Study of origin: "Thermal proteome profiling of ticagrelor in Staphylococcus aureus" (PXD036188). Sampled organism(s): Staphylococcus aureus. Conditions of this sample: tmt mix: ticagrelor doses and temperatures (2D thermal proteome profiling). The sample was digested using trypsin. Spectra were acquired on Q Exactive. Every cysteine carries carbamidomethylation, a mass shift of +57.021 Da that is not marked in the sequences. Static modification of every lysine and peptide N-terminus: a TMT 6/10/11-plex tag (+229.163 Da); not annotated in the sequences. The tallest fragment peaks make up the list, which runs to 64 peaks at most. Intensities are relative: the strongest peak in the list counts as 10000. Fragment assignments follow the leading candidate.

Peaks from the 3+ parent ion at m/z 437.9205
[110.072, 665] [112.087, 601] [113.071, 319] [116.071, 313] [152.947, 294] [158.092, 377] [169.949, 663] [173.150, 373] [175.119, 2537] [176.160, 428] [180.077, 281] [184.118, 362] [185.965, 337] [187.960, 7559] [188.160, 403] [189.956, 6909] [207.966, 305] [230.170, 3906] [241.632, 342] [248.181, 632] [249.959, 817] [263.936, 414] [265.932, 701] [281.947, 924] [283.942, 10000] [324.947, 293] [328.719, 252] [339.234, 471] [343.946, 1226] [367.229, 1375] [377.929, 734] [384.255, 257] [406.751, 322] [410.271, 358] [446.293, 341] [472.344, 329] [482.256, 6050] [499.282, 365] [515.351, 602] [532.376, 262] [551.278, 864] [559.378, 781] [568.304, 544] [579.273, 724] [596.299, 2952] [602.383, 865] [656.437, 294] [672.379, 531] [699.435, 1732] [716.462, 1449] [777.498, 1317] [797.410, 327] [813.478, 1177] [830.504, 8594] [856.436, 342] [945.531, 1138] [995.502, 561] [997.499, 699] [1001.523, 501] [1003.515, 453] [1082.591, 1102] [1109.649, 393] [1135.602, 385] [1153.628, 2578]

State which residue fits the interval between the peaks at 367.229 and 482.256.
Spacing 115.027 -> aspartate (D), residue mass 115.027.

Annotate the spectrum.
175.119: y1 +R | 532.376: y2 +K | 716.462: y4 +PS | 830.504: y5 +N | 945.531: y6 +D | 367.229: b1 +H | 184.118: b1^2 | 482.256: b2 +D | 241.632: b2^2 | 596.299: b3 +N | 158.092: y1-NH3 | 515.351: y2-NH3 | 602.383: y3-NH3 | 699.435: y4-NH3 | 813.478: y5-NH3 | 406.751: y5-H2O^2 | 579.273: b3-NH3 | 339.234: a1 | 568.304: a3 | 110.072: imm H | 112.087: imm R-NH3 | 230.170: whole tag

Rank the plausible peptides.
1) HDNPSKR - 90%

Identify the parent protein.
Ornithine cyclodeaminase / Siderophore staphylobactin biosynthesis protein SbnB (sbnB, A0A8G2MA60), residues 84 to 90 (other genes whose proteins hold it: 1).

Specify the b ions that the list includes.
b1, b2 and b3.